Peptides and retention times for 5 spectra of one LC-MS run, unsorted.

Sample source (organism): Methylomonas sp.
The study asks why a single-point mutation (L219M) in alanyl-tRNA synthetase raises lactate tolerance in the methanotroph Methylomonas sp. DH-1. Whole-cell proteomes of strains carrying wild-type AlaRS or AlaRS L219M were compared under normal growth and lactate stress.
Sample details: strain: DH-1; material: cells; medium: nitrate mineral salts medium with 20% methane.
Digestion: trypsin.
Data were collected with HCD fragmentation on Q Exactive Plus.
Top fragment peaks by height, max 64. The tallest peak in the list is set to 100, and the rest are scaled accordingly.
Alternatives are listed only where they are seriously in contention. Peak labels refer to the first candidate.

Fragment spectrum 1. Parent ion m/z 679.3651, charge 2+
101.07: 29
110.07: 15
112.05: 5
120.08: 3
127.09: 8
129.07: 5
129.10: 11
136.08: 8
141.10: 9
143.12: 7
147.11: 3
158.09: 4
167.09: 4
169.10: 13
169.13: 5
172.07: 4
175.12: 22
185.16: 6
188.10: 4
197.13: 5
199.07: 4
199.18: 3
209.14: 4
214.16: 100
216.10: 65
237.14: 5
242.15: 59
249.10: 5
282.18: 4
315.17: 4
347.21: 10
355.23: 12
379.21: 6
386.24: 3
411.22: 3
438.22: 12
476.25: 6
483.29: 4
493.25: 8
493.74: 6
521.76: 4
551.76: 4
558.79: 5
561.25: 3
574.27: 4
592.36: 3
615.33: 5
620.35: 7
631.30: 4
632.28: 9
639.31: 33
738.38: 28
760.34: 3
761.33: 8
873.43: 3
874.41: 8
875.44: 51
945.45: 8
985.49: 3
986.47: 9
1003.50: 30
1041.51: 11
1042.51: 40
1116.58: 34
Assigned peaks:
175.12	y_1 +R
347.21	y_3 +TA
476.25	y_4 +E
639.31	y_5 +Y
738.38	y_6 +V
875.44	y_7 +H
438.22	y_7^2
1003.50	y_8 +Q
1116.58	y_9 +L
558.79	y_9^2
129.07	b_1 +[Carbamidomethyl]-A
242.15	b_2 +L
355.23	b_3 +L
483.29	b_4 +Q
620.35	b_5 +H
158.09	y_1-17
985.49	y_8-18
986.47	y_8-17
493.25	y_8-18^2
493.74	y_8-17^2
101.07	a_1
214.16	a_2
592.36	a_5
209.14	int HV-28
237.14	int HV
379.21	int LQH
110.07	imm. H
136.08	imm. Y
Best candidate: [Carbamidomethyl]-ALLQHVYETAR
ID confidence: 0.85
Lower-ranked matches: something unlisted - 0.15
Elution time: 20.8 minutes

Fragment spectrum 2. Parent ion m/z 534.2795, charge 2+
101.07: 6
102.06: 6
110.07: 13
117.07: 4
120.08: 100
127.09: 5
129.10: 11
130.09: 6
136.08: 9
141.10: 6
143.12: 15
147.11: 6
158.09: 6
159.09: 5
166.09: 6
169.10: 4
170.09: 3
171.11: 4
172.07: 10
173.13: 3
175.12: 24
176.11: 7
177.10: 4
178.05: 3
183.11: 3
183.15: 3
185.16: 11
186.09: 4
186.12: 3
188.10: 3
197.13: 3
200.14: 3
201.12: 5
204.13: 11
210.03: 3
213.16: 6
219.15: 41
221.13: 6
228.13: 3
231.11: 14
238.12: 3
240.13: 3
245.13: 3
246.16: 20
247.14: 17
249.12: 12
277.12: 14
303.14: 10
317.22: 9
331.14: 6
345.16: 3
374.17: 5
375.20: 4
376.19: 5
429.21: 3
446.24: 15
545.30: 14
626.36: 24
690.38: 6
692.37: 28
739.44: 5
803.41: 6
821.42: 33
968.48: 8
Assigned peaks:
175.12	y_1 +R
246.16	y_2 +A
375.20	y_3 +E
446.24	y_4 +A
545.30	y_5 +V
692.37	y_6 +F
821.42	y_7 +E
968.48	y_8 +F
247.14	b_2 +VF
376.19	b_3 +E
158.09	y_1-17
429.21	y_4-17
803.41	y_7-18
219.15	a_2
143.12	int VA-28
171.11	int VA
249.12	int FE-28
277.12	int FE
102.06	imm. E
120.08	imm. F
Best candidate: VFEFVAEAR
ID confidence: 0.99
Lower-ranked matches: none
Elution time: 28.8 minutes

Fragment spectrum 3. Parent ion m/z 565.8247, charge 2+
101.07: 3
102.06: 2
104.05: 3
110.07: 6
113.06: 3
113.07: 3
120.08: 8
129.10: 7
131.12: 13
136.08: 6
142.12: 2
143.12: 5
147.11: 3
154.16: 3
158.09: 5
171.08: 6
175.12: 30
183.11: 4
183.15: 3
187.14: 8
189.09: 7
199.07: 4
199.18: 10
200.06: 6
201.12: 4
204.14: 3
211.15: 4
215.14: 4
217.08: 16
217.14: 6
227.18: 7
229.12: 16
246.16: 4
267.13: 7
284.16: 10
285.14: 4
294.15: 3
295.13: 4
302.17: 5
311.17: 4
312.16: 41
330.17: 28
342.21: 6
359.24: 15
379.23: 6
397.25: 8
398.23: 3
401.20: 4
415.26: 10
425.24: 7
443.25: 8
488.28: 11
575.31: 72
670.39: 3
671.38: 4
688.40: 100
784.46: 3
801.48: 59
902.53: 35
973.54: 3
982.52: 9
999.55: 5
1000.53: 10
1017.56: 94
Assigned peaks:
175.12	y_1 +R
246.16	y_2 +A
359.24	y_3 +L
488.28	y_4 +E
575.31	y_5 +S
688.40	y_6 +L
801.48	y_7 +I
902.53	y_8 +T
1017.56	y_9 +N[Deamidated]
229.12	b_2 +IN[Deamidated]
330.17	b_3 +T
443.25	b_4 +I
158.09	y_1-17
342.21	y_3-17
670.39	y_6-18
784.46	y_7-17
999.55	y_9-18
1000.53	y_9-17
312.16	b_3-18
425.24	b_4-18
201.12	a_2
302.17	a_3
415.26	a_4
187.14	int TI-28
189.09	int N[Deamidated]T-28
199.07	int N[Deamidated]T-18
199.18	int IL-28
215.14	int TI
217.08	int N[Deamidated]T
227.18	int IL
401.20	int SELA
102.06	imm. E
Best candidate: IN[Deamidated]TILSELAR
ID confidence: 0.99
Lower-ranked matches: none
Elution time: 38.1 minutes

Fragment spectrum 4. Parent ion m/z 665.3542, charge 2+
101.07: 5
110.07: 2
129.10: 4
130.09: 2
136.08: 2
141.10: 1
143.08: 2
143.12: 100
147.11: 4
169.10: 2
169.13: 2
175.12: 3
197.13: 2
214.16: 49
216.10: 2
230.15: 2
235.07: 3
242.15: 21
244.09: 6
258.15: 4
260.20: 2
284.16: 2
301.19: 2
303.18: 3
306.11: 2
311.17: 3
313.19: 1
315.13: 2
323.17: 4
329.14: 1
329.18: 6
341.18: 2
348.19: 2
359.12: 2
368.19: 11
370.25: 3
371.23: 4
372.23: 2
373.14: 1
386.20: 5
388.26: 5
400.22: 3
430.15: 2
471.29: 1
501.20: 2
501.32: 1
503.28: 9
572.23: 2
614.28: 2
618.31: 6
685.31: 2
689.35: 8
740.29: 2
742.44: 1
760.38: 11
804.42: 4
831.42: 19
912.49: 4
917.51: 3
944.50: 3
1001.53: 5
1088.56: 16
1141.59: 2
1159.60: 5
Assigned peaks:
147.11	y_1 +K
260.20	y_2 +L
388.26	y_3 +Q
503.28	y_4 +D
618.31	y_5 +D
689.35	y_6 +A
760.38	y_7 +A
831.42	y_8 +A
944.50	y_9 +I
1001.53	y_10 +G
1088.56	y_11 +S
1159.60	y_12 +A
242.15	b_2 +[Carbamidomethyl]-LA
329.18	b_3 +S
386.20	b_4 +G
129.10	y_1-18
130.09	y_1-17
370.25	y_3-18
371.23	y_3-17
1141.59	y_12-18
311.17	b_3-18
368.19	b_4-18
143.12	a_1
214.16	a_2
301.19	a_3
143.08	int AA
216.10	int ASG
244.09	int DQ
258.15	int SGI
313.19	int GIAA
329.14	int AAAD
359.12	int DDQ
373.14	int AADD
430.15	int ADDQ
101.07	imm. Q
Best candidate: [Carbamidomethyl]-LASGIAAADDQLK
ID confidence: 0.85
Lower-ranked matches: something unlisted - 0.15
Elution time: 23.1 minutes

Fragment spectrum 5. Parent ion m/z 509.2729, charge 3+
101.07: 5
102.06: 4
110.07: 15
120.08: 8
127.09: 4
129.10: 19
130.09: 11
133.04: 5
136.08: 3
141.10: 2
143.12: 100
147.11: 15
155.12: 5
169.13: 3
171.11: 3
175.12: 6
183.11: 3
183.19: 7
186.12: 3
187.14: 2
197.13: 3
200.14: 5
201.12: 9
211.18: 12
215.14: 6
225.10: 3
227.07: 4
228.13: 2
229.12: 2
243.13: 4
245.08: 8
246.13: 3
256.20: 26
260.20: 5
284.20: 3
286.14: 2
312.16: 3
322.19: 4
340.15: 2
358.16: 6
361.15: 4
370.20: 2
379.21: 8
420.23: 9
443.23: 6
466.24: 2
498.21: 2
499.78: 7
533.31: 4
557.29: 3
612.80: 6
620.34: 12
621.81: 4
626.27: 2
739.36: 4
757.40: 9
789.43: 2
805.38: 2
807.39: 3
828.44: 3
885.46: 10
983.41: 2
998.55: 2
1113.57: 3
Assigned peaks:
147.11	y_1 +K
260.20	y_2 +I
420.23	y_3 +C[Carbamidomethyl]
533.31	y_4 +I
620.34	y_5 +S
757.40	y_6 +H
379.21	y_6^2
828.44	y_7 +A
885.46	y_8 +G
443.23	y_8^2
998.55	y_9 +L
499.78	y_9^2
1113.57	y_10 +D
557.29	y_10^2
621.81	y_11^2 +E
171.11	b_1 +[Carbamidomethyl]-L
284.20	b_2 +I
129.10	y_1-18
130.09	y_1-17
370.20	y_6-18^2
612.80	y_11-18^2
143.12	a_1
256.20	a_2
183.11	int SI-18
201.12	int SI
215.14	int IE-28
225.10	int HS
227.07	int ED-18
229.12	int DL
243.13	int IE
245.08	int ED
286.14	int DLG
340.15	int IED-18
358.16	int IED
361.15	int SIC[Carbamidomethyl]
498.21	int HSIC[Carbamidomethyl]
102.06	imm. E
110.07	imm. H
133.04	imm. C(cam)
Best candidate: [Carbamidomethyl]-LIEDLGAHSIC[Carbamidomethyl]IK
ID confidence: 0.85
Lower-ranked matches: something unlisted - 0.15
Elution time: 28.4 minutes